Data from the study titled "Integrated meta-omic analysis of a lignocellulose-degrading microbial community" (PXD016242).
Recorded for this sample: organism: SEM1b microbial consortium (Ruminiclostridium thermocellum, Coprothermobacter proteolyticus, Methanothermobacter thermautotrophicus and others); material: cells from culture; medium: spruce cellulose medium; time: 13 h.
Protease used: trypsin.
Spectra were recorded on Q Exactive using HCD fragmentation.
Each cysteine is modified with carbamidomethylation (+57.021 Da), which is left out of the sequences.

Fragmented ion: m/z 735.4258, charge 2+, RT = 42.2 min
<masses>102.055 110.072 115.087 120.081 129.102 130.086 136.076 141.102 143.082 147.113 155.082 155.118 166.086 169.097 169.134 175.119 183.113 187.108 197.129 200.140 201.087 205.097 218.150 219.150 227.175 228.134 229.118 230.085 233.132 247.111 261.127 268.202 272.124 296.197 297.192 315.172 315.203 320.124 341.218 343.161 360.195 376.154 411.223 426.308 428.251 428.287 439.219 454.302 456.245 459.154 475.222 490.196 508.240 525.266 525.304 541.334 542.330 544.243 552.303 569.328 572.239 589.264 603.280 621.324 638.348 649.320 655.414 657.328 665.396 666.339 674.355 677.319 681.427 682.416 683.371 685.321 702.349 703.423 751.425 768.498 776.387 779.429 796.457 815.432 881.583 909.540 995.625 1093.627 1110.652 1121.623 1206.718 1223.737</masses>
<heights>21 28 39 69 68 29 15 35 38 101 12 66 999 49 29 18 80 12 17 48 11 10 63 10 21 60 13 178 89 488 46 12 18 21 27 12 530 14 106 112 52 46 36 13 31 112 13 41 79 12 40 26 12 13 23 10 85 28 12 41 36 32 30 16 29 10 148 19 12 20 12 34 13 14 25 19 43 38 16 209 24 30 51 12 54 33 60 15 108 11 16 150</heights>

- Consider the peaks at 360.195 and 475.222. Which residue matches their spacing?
  Gap of 115.027 observed, consistent with residue mass 115.027 for aspartate (D).

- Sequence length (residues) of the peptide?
  The peptide is 13 residues long.

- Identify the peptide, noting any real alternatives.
  VM(ox)IDNIILNLPAK
Probability: 99%
Close rivals: n/a

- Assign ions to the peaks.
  [(147.113, "y1"), (218.150, "y2"), (315.203, "y3"), (428.287, "y4"), (542.330, "y5"), (655.414, "y6"), (768.498, "y7"), (881.583, "y8"), (995.625, "y9"), (1110.652, "y10"), (1223.737, "y11"), (247.111, "b2"), (360.195, "b3"), (475.222, "b4"), (589.264, "b5"), (702.349, "b6"), (815.432, "b7"), (129.102, "y1-H2O"), (130.086, "y1-NH3"), (200.140, "y2-H2O"), (297.192, "y3-H2O"), (525.304, "y5-NH3"), (1093.627, "y10-NH3"), (1206.718, "y11-NH3"), (183.113, "b2-CH4SO"), (296.197, "b3-CH4SO"), (411.223, "b4-CH4SO"), (525.266, "b5-CH4SO"), (572.239, "b5-NH3"), (638.348, "b6-CH4SO"), (685.321, "b6-NH3"), (674.355, "a6"), (703.423, "precursor-CH4SO++"), (141.102, "internal PA-CO"), (169.097, "internal PA"), (227.175, "internal II"), (228.134, "internal NI"), (229.118, "internal ID"), (233.132, "internal M(ox)I-CO"), (261.127, "internal M(ox)I"), (341.218, "internal NII"), (343.161, "internal IDN"), (376.154, "internal M(ox)ID"), (454.302, "internal NIIL"), (456.245, "internal IDNI"), (490.196, "internal M(ox)IDN")]

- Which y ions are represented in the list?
  y1, y2, y3, y4, y5, y6, y7, y8, y9, y10 and y11.

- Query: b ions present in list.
  b2, b3, b4, b5, b6 and b7.